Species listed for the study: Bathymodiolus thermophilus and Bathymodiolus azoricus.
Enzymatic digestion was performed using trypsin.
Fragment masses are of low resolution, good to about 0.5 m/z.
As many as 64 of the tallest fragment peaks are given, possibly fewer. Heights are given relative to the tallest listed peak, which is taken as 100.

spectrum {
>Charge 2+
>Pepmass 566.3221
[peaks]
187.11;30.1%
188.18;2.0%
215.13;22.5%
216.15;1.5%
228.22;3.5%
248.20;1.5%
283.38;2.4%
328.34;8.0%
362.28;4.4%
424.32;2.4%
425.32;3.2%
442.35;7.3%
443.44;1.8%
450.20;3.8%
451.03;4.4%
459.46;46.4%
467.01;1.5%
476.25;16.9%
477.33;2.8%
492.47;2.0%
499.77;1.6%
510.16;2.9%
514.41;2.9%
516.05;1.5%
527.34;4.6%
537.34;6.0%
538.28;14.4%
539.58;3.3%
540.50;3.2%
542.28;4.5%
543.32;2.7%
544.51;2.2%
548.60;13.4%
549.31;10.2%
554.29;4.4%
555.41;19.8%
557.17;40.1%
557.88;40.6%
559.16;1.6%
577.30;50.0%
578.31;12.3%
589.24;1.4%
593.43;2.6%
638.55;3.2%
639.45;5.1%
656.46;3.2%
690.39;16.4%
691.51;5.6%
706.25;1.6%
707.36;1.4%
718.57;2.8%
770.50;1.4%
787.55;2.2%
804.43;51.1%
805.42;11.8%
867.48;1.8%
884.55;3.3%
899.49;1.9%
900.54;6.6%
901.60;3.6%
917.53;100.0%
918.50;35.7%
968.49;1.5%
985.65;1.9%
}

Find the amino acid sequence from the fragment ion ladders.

For the precursor at m/z 566.3221 in charge state 2+, the neutral mass is 1130.630 Da.

y fragments, read from the C-terminus, starting with one water and one proton (19.018):
y2 248.20: +229.18 = a gap (could be D + N, or K/Q + T, in either order)
y3 362.28: +114.08 = N
y4 476.25: +113.97 = N
y5 577.30: +101.05 = T
y6 690.39: +113.09 = L/I
y7 804.43: +114.04 = N
y8 917.53: +113.10 = L/I
From the last y ion to the whole peptide (MH+): 214.11 = a gap (could be D + V, or L/I + T, in either order)

b series, read from the N-terminus, beginning at a proton (1.007):
b2 215.13: +214.12 = a gap (could be D + V, or L/I + T, in either order)
b3 328.34: +113.21 = L/I
b4 442.35: +114.01 = N
b5 555.41: +113.06 = L/I
b6 656.46: +101.05 = T
b8 884.55: +228.09 = a gap (could be D + L/I, or E + V, or M + P, or N + N, in either order)
Final b -> MH+ less water: 229.08 = a gap (could be D + N, or K/Q + T, in either order)

Together the steps give <214.12>LNLTNN<229.18>, with each open stretch written as its mass. Read L as L or I.

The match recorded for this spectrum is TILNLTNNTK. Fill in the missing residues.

The gap of 214.12 is TI, calculated 214.132.
The gap of 229.18 is TK, calculated 229.143.
Calculated mass 1130.630 Da; observed 1130.630 Da.

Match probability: 0.99
Interpreted peaks: 187.11 (a2) | 215.13 (b2) | 248.20 (y2) | 328.34 (b3) | 362.28 (y3) | 424.32 (b4-H2O) | 425.32 (b4-NH3) | 442.35 (b4) | 443.44 (b4+i) | 459.46 (y8²⁺) | 476.25 (y4) | 477.33 (y4+i) | 527.34 (a5) | 537.34 (b5-H2O) | 538.28 (b5-NH3) | 555.41 (b5) | 557.17 (prec-H2O²⁺) | 577.30 (y5) | 578.31 (y5+i) | 639.45 (b6-NH3) | 656.46 (b6) | 690.39 (y6) | 691.51 (y6+i) | 804.43 (y7) | 805.42 (y7+i) | 884.55 (b8) | 900.54 (y8-NH3) | 901.60 (y8-NH3+i) | 917.53 (y8) | 918.50 (y8+i)